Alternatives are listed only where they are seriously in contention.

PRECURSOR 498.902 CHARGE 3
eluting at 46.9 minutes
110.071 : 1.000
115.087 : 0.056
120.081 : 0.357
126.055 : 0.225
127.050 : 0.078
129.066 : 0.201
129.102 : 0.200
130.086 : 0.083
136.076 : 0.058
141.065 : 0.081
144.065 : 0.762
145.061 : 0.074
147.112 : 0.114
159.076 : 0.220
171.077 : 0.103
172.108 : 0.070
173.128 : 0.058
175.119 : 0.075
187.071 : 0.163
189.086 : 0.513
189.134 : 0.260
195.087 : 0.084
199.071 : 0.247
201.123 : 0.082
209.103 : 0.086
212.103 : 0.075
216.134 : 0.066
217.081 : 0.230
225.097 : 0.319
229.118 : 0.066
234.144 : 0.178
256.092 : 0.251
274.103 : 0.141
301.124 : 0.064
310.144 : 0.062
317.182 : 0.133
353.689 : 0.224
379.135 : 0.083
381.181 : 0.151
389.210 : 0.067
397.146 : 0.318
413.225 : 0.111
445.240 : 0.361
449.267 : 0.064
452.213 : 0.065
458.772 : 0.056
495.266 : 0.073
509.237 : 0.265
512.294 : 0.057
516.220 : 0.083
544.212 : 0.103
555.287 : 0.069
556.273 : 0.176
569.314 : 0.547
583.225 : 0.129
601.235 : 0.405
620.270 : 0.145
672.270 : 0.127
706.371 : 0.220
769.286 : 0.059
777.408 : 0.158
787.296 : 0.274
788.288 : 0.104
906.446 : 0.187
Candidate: DTGSEVEAHGVSHR[Methyl]
Chance of being right: 0.90
Theoretical neutral mass: 1493.6859 Da
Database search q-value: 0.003
Protein: Synemin (Synm, Q70IV5)
Protein positions: 1468-1481
Observed mass: 1493.684 Da
Peak identities: 110.071 imm H, 172.108 y1-NH3, 189.086 a2, 189.134 y1, 199.071 b2-H2O, 217.081 b2, 256.092 b3-H2O, 274.103 b3, 353.689 y6++, 389.210 y7++, 413.225 y3, 495.266 y4-NH3, 512.294 y4, 569.314 y5, 706.371 y6, 777.408 y7, 906.446 y8

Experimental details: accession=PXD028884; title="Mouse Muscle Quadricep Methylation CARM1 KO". Derived from Mus musculus. Sample conditions: material: quadriceps muscle; genotype: CARM1 muscle knockout; extract: monomethyl arginine immunoaffinity enrichment. Proteins were digested with trypsin. Measured on Q Exactive HF (HCD).